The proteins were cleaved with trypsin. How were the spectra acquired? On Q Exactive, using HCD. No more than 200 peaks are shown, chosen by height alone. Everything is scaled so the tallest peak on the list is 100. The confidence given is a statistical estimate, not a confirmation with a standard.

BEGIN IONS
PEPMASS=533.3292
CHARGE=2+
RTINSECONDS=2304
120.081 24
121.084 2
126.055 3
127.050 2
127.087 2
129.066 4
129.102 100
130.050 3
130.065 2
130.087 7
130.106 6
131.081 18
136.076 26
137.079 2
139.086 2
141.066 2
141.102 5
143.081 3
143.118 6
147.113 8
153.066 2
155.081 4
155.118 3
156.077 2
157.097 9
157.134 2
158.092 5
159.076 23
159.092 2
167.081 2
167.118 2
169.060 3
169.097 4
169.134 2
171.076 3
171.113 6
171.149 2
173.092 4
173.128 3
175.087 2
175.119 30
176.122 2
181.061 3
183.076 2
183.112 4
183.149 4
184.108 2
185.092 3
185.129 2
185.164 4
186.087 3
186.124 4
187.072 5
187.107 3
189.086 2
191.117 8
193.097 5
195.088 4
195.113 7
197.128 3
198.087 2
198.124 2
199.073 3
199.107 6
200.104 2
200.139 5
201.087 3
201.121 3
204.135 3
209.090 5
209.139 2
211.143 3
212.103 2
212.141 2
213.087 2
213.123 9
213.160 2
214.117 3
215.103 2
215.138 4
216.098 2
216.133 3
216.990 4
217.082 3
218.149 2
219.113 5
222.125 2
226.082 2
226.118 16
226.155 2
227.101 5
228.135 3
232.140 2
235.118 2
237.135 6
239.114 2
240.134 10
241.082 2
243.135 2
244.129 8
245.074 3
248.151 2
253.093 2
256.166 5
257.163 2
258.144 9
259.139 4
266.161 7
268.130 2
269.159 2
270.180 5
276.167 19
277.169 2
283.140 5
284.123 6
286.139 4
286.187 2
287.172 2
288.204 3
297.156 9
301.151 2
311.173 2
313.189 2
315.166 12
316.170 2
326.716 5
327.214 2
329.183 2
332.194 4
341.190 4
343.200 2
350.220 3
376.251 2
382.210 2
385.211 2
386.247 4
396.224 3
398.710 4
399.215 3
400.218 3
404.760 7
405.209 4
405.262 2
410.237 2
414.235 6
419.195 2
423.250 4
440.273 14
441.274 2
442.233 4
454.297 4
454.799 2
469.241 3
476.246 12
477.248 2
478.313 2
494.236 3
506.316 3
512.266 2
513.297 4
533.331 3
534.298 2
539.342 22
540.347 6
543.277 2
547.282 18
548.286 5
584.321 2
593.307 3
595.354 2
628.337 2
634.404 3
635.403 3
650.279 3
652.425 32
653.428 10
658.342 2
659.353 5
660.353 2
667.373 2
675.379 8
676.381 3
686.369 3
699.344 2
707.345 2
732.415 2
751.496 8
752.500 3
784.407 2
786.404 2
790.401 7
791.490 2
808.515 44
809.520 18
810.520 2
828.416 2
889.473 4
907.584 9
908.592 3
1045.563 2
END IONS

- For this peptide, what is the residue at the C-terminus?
  Arginine, symbol R.

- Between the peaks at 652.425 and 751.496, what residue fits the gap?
  Here the gap is 99.071, a match for valine (V) with its residue mass of 99.068.

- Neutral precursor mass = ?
  Using (m/z − 1.00728) × 2, the mass is 1064.644 Da.

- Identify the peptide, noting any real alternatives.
  #1 SAVGVIVHKR - 99%

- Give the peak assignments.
  175.119 → y1 +R
440.273 → y3 +HK
539.342 → y4 +V
652.425 → y5 +I
326.716 → y5++
751.496 → y6 +V
376.251 → y6++
808.515 → y7 +G
404.760 → y7++
907.584 → y8 +V
454.297 → y8++
159.076 → b2 +SA
258.144 → b3 +V
315.166 → b4 +G
414.235 → b5 +V
158.092 → y1-NH3
286.187 → y2-NH3
423.250 → y3-NH3
635.403 → y5-NH3
791.490 → y7-NH3
141.066 → b2-H2O
240.134 → b3-H2O
297.156 → b4-H2O
396.224 → b5-H2O
131.081 → a2
287.172 → a4
533.331 → parent++
228.135 → internal-AVG
256.166 → internal-VGV
270.180 → internal-GVI
350.220 → internal-IVH
478.313 → internal-IVHK
176.122 → y1 isotope
316.170 → b4 isotope
327.214 → y5++ isotope
405.262 → y7++ isotope
441.274 → y3 isotope
454.799 → y8++ isotope
540.347 → y4 isotope
653.428 → y5 isotope
752.500 → y6 isotope
809.520 → y7 isotope
810.520 → y7 2nd isotope
908.592 → y8 isotope